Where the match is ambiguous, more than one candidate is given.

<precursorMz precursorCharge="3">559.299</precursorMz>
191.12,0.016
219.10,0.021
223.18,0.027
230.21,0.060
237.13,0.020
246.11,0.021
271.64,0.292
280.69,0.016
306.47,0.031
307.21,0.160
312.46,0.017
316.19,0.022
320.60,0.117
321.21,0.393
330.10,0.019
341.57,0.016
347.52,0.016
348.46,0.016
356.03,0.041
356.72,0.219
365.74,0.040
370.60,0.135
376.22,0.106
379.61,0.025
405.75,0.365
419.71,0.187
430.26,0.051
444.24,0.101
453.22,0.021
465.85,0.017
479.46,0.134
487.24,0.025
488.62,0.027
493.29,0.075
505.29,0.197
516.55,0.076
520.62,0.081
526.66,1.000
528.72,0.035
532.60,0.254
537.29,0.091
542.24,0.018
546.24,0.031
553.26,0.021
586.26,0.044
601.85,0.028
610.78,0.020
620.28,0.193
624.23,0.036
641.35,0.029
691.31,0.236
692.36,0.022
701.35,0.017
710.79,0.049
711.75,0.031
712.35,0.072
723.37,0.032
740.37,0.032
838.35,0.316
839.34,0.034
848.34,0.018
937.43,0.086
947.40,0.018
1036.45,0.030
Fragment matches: 376.22 (y1), 505.29 (y2), 620.28 (y3), 691.31 (y4), 937.43 (y6), 1036.45 (y7), 320.60 (b3^2), 493.29 (b6^2), 528.72 (b7^2), 586.26 (b8^2), 487.24 (y2-H2O), 542.24 (b3-H3PO4), 271.64 (b3-H3PO4^2), 641.35 (b4-H3PO4), 740.37 (b5-H3PO4), 444.24 (b6-H3PO4^2), 537.29 (b8-H3PO4^2), 601.85 (b9-H3PO4^2), 370.60 (b5-H3PO4^2 or b4^2), 419.71 (y5^2 or b5^2), 838.35 (y5 or b5), 526.66 (precursor-H3PO4^3), 692.36 (y4 M+1)
Leading candidate: [TMT6plex]-RS[Phospho]SVVFADEK[TMT6plex]
Probability: 70%
Not ruled out: [TMT6plex]-RSS[Phospho]VVFADEK[TMT6plex] 30%
The peaks do not settle the modification site.
Protein: Dedicator of cytokinesis protein 2 (DOCK2, Q92608) | Protein positions: 1704-1713 | Taxon: Homo sapiens

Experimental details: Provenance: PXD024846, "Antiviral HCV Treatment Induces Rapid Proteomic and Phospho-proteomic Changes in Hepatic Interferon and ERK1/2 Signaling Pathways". The biological material was derived from Homo sapiens. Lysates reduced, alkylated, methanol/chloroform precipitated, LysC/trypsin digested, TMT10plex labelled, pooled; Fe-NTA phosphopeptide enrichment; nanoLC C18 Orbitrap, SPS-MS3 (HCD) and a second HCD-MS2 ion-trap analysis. Experimental condition: material: liver biopsy; clinical group: chronic hepatitis C virus infection; treatment: before and after direct-acting antiviral therapy mixed in TMT plex. Acquisition was done on Orbitrap Fusion. Low-resolution MS/MS; allow 0.5 m/z on fragment masses.